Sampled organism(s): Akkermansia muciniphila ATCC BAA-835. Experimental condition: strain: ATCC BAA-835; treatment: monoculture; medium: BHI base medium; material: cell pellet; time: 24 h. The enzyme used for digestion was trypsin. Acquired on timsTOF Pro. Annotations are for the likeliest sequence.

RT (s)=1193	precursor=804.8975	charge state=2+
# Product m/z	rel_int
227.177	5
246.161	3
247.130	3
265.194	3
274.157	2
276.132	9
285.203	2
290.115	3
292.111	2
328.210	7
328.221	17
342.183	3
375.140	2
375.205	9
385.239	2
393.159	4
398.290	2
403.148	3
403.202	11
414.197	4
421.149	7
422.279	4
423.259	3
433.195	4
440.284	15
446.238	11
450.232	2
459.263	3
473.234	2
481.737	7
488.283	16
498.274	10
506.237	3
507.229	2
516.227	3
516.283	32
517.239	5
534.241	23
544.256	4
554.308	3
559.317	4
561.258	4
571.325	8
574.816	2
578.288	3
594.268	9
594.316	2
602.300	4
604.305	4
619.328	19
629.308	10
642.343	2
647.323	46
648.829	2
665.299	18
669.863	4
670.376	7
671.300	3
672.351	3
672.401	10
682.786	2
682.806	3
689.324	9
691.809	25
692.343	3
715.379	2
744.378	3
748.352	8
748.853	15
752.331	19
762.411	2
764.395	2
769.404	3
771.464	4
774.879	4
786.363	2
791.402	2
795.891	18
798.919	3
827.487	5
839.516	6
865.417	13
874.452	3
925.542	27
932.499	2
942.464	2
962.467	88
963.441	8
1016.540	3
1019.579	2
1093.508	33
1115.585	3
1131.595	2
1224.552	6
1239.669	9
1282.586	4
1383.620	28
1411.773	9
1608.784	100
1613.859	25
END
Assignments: y4+ (507.229) | y5+ +S (594.268) | y6+ +A (665.299) | y7+ +S (752.331) | y8+ +L (865.417) | y9+ +P (962.467) | y9++ (481.737) | y10+ +M (1093.508) | y11+ +M (1224.552) | y13++ +TG (691.809) | y14++ +L (748.352) | b2+ +IL (227.177) | b3+ +T (328.221) | b4+ +G (385.239) | b5+ +M (516.283) | b6+ +M (647.323) | b7+ +P (744.378) | y13-H2O++ (682.806) | b5-H2O+ (498.274) | b6-H2O+ (629.308) | a6+ (619.328) | parent-H2O++ (795.891) | parent+ (1608.784) | TGM internal (290.115) | MPL internal (342.183) | LTGM internal (403.202)
Possible sequences:
- ILTGMMPLSASSMNR 0.99
Calculated mass: 1607.7834 Da
Mass error: -1.8 ppm
Protein match: Uncharacterized protein (Amuc_2133, B2UPR4)
Protein positions: 8-22
Taxon: Akkermansia muciniphila
Precursor neutral mass: 1607.780 Da
Termini: one end was not made by the enzyme
Order taken from the database: S12-R15